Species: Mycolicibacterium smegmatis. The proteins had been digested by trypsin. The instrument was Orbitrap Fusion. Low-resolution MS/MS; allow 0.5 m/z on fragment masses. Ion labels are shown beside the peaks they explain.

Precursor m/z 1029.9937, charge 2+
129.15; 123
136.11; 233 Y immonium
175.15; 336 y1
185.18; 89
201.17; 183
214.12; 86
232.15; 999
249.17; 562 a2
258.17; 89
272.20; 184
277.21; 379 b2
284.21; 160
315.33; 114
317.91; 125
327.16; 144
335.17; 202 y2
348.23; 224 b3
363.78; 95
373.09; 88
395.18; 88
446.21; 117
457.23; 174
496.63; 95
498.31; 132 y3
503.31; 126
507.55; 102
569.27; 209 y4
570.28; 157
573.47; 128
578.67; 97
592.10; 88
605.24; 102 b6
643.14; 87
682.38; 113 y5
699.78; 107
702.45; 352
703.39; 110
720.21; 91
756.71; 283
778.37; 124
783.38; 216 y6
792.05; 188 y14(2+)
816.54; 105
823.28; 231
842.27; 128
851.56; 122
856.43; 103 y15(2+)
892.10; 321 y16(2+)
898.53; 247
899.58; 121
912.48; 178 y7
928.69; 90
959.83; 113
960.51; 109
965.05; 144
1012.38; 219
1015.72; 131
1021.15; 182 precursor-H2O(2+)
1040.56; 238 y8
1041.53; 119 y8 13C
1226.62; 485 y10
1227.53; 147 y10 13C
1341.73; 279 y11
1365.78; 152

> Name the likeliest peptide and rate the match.
LYAEAGLDGEKETIAYC[+57.0215]R, 99%